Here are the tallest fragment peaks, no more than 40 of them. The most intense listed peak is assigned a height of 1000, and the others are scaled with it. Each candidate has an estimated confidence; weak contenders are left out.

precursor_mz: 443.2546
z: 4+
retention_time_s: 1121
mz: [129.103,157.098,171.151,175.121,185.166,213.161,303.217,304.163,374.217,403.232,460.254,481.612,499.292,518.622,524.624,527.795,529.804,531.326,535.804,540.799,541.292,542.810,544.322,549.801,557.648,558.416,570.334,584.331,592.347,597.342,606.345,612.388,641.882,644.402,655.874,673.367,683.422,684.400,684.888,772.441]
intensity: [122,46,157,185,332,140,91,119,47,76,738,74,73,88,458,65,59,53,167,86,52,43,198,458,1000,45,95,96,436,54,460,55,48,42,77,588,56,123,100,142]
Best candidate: VVERLDRETLVGVER, 0.99
Mods: none | Chemical formula: C75H132N24O25 | Calculated mass: 1768.9795 Da | Mass error: +5.5 ppm | Intensity explained: 64% | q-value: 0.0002 | Protein match: Molybdopterin molybdenumtransferase (C3Y92_15530, A0A4V0YR49) | Residues whose order the peaks leave open: R4-D6, R7-T9
Explained peaks: 129.103 internal VG-CO; 157.098 internal VG; 171.151 a2; 175.121 y1; 185.166 internal LV-CO; 213.161 internal LV; 304.163 y2; 403.232 y3; 460.254 y4; 481.612 y12+++; 524.624 y13+++; 529.804 y9++; 540.799 b9-H2O++; 541.292 b9-NH3++; 549.801 b9++; 557.648 y14+++; 597.342 b10-H2O++; 606.345 b10++; 655.874 b11++

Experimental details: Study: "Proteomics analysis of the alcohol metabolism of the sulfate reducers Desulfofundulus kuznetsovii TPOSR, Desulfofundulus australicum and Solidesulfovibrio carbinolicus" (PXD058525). The sample: material: cells; genotype: wild type; treatment: electron donor: ethanol; dose: 20 mM; medium: sulfate basal medium with cobalt and vitamin B12; time: mid-exponential phase. The proteins had been digested by trypsin. Data were collected with HCD fragmentation on Orbitrap Exploris 480.